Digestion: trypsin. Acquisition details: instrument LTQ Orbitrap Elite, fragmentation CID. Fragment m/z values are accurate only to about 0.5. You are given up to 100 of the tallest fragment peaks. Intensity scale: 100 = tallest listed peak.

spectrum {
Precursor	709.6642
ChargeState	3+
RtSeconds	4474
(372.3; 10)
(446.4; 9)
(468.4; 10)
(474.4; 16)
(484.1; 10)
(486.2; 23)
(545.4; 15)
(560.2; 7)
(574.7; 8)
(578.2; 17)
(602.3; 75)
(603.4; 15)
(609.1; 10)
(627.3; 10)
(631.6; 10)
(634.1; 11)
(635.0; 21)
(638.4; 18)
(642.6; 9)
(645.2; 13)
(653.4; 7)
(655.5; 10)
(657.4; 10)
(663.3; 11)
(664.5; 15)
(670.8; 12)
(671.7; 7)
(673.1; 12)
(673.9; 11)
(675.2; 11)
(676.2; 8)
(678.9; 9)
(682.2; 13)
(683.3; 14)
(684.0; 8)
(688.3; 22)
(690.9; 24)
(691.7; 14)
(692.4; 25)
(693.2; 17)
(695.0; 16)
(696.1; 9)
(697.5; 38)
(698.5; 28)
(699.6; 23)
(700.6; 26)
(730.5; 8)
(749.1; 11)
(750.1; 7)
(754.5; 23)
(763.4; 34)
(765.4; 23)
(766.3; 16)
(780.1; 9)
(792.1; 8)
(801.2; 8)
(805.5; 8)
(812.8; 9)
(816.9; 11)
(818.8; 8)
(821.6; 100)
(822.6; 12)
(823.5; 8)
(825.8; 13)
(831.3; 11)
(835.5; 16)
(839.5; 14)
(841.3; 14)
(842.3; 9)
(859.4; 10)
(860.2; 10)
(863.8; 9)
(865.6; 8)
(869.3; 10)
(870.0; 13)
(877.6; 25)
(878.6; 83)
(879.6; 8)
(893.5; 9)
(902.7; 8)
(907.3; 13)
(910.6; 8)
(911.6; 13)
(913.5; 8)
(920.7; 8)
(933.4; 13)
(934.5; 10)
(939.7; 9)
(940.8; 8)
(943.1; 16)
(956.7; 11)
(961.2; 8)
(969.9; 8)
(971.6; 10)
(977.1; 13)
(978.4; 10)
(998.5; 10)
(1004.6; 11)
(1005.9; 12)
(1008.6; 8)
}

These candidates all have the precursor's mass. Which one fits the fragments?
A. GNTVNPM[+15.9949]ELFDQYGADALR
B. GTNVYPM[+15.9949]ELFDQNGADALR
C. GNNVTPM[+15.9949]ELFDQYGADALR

Choose A, GNTVNPM[+15.9949]ELFDQYGADALR.

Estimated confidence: high, 99%
Annotated peaks: {"y4+": 474.4, "y5+": 545.4, "y6+": 602.3, "y7+": 765.4, "y8+": 893.5, "y9+": 1008.6, "y11++": 635.0, "y14++": 821.6, "y15++": 878.6, "b4+": 372.3, "b5+": 486.2, "b7+": 730.5, "b8+": 859.4, "b10++": 560.2, "b13++": 763.4, "b14++": 792.1, "b17++": 920.7, "b18++": 977.1, "y6+ isotope": 603.4}